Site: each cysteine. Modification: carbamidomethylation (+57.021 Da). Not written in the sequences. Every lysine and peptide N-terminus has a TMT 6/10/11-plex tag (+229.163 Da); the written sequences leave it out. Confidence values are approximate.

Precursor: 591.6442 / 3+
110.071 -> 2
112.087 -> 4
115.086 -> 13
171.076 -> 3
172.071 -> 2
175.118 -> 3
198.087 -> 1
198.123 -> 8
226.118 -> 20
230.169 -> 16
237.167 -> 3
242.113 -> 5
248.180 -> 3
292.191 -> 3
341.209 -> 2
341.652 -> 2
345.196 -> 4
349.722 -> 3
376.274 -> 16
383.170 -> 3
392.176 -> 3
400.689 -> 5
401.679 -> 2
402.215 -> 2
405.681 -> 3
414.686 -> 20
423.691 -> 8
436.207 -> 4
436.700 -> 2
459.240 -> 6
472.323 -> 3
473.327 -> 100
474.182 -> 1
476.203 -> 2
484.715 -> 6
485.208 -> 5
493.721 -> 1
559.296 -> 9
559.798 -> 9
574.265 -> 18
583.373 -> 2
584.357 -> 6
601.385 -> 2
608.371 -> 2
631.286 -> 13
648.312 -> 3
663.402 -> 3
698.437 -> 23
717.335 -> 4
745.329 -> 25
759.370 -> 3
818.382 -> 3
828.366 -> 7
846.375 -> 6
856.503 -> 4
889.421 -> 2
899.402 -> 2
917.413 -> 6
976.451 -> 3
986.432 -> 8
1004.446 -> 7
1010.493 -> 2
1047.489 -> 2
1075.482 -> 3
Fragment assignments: 376.274 y(1), 473.327 y(2), 237.167 y(2) 2+, 601.385 y(3), 698.437 y(4), 349.722 y(4) 2+, 856.503 y(6), 345.196 b(1), 402.215 b(2), 459.240 b(3), 574.265 b(4), 631.286 b(5), 745.329 b(6), 846.375 b(7), 917.413 b(8), 1004.446 b(9), 1075.482 b(10), 583.373 y(3)-H2O, 584.357 y(3)-NH3, 341.209 y(4)-NH3 2+, 828.366 b(7)-H2O, 899.402 b(8)-H2O, 986.432 b(9)-H2O, 717.335 a(6), 818.382 a(7), 889.421 a(8), 976.451 a(9), 1047.489 a(10), 172.071 int. GN, 198.123 int. PQ-CO, 226.118 int. PQ, 230.169 whole tag
Plausible peptides:
1) DGGDGNTASAPQPK (confident)
Mods: only the fixed ones; Precursor error: +0.1 ppm; Matched intensity: 70%; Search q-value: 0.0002; Precursor neutral mass: 1771.911 Da; Residues the ladder does not order: none

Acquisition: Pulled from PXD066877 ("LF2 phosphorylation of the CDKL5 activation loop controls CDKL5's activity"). The analysed material came from Chlamydomonas reinhardtii. Digestion of the proteins employed trypsin. Precursor fragmentation: HCD.